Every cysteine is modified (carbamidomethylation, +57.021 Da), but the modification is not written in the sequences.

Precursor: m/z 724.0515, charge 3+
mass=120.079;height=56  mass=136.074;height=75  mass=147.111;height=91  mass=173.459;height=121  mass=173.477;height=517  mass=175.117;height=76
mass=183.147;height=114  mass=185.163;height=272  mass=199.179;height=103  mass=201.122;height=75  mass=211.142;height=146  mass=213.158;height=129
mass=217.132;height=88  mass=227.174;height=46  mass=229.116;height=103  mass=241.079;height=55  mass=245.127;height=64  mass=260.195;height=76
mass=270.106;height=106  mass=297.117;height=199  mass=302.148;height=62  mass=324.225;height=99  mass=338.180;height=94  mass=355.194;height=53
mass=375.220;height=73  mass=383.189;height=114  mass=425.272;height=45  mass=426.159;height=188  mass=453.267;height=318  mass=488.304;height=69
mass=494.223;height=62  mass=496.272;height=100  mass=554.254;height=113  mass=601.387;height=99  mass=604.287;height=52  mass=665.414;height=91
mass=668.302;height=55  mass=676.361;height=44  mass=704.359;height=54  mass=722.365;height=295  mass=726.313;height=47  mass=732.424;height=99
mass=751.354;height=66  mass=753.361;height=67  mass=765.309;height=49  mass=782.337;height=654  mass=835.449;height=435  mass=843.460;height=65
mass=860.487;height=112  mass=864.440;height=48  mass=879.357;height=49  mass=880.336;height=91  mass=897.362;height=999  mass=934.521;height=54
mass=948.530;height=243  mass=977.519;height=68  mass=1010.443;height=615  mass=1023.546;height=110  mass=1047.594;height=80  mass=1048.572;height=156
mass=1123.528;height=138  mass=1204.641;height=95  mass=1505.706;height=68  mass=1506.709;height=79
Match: LVPLLEPGDIIIDGGNSEYR, probability 99%
Calculated monoisotopic mass: 2169.1317 Da
Share of listed intensity explained: 57%
Backbone bonds with an ion: 11 of 19
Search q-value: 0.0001
Source protein: 6-phosphogluconate dehydrogenase, decarboxylating (H4Q32_015648, A0ABQ8LG38)
Organism: Labeo rohita
Measured neutral mass: 2169.133 Da
Stretches of unproven order: L1-V2, P3-E6, P7-D9, S17-E18
Peak annotations: 136.074 -> immonium Y, 175.117 -> y1, 183.147 -> internal PL-CO, 185.163 -> a2, 199.179 -> internal LL-CO, 201.122 -> internal DI-CO, 211.142 -> internal PL, 213.158 -> b2, 227.174 -> internal LL, 229.116 -> internal DI, 270.106 -> internal PGD, 324.225 -> internal PLL, 338.180 -> y2, 383.189 -> internal PGDI, 453.267 -> internal PLLE, 496.272 -> internal PGDII, 554.254 -> y4, 665.414 -> b6, 668.302 -> y5, 753.361 -> y14^2, 765.309 -> y7-NH3, 782.337 -> y7, 879.357 -> y8-H2O, 880.336 -> y8-NH3, 897.362 -> y8, 934.521 -> b9, 1010.443 -> y9, 1047.594 -> b10, 1123.528 -> y10, 1505.706 -> y14, 1506.709 -> y14+i

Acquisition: Sample organism: Labeo rohita. Proteomic comparison of intestine tissue of Labeo rohita (rohu) infected with Aeromonas hydrophila versus PBS-injected controls, sampled 48 hours after challenge. Label-free discovery proteomics on four pooled samples per group, with targeted SRM validation. Recorded for this sample: material: intestine tissue; treatment: vehicle (PBS injection); time: 48 hours post infection. Proteins were cut into peptides with trypsin. Mass spectrometer: Orbitrap Fusion. Fragmentation method: HCD.